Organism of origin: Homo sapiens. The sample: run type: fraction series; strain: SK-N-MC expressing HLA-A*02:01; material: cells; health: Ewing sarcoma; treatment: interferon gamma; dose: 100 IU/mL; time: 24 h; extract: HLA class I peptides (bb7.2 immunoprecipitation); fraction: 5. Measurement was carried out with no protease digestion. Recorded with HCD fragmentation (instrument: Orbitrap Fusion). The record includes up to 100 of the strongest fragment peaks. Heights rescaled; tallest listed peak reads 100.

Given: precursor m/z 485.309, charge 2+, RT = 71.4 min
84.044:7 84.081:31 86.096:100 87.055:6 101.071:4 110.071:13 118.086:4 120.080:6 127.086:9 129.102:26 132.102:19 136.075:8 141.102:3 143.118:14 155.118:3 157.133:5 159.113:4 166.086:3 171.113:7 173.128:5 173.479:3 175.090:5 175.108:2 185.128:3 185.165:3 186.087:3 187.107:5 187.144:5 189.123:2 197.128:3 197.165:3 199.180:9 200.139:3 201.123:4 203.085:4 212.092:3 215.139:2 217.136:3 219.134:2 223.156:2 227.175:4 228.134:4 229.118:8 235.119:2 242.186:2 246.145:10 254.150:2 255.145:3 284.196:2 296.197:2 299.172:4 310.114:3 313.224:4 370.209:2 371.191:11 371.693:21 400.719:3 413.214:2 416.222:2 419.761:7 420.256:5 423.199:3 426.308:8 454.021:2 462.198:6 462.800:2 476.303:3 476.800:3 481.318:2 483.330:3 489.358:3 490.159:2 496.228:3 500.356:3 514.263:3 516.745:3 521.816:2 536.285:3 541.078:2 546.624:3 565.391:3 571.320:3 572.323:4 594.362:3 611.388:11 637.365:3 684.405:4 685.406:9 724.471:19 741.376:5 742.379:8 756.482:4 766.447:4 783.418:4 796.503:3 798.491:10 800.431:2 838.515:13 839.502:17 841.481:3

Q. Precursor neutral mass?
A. Multiplying (m/z − 1.00728) by 2 gives a neutral mass of 968.603 Da.

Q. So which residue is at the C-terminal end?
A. Leucine or isoleucine (L/I).

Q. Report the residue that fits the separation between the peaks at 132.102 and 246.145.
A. Taking the difference yields 114.043, in agreement with asparagine (N), residue mass 114.043.

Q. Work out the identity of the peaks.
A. 132.102 = y1, 246.145 = y2, 242.186 = b2, 313.224 = b3, 426.308 = b4, 483.330 = b5, 611.388 = b6, 724.471 = b7, 838.515 = b8, 419.761 = b8 2+, 228.134 = y2-H2O, 229.118 = y2-NH3, 296.197 = b3-NH3, 594.362 = b6-NH3, 476.303 = precursor-H2O 2+, 476.800 = precursor-NH3 2+, 299.172 = internal-LGQ, 370.209 = internal-ALGQ, 413.214 = internal-GQIN, 84.044 = Q-NH3 immonium, 84.081 = K-NH3 immonium, 86.096 = L/I immonium, 87.055 = N immonium, 101.071 = Q immonium

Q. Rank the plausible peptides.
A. KLALGQINI [high, 99%]